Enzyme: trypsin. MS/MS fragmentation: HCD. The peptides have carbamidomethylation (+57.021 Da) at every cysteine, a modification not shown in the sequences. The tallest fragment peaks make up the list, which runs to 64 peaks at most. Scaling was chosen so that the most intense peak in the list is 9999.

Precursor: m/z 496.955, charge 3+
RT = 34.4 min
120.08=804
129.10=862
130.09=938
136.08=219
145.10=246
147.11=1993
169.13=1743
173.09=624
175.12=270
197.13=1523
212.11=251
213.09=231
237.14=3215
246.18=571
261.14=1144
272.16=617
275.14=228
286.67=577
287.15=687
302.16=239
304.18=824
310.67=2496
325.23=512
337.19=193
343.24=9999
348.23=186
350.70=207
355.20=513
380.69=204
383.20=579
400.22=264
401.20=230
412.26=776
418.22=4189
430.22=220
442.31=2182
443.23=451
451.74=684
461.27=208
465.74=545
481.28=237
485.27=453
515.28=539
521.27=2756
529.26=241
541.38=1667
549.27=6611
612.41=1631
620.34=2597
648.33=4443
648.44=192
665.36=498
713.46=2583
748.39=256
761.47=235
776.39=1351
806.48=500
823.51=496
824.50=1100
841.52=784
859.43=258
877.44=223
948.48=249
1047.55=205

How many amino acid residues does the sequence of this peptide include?
A total of 13 residues.

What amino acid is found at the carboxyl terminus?
K, that is, lysine.

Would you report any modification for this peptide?
None.

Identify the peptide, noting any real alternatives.
FRNMVQTAVVPVK
Reliability: confident, 99%

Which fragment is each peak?
147.11: y1; 246.18: y2; 343.24: y3; 442.31: y4; 541.38: y5; 612.41: y6; 713.46: y7; 841.52: y8; 304.18: b2; 418.22: b3; 549.27: b4; 275.14: b4^2+; 648.33: b5; 776.39: b6; 877.44: b7; 948.48: b8; 1047.55: b9; 129.10: y1-H2O; 130.09: y1-NH3; 325.23: y3-H2O; 348.23: y7-H2O^2+; 823.51: y8-H2O; 824.50: y8-NH3; 412.26: y8-H2O^2+; 287.15: b2-NH3; 401.20: b3-NH3; 859.43: b7-H2O; 430.22: b7-H2O^2+; 465.74: b8-H2O^2+; 515.28: b9-H2O^2+; 521.27: a4; 620.34: a5; 145.10: internal TA-CO; 169.13: internal VP-CO; 173.09: internal TA; 197.13: internal VP; 272.16: internal TAV; 400.22: internal VQTA; 120.08: Imm-F

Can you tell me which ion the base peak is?
m/z 343.24 represents y3, namely the last 3 residues (PVK), charge 1+.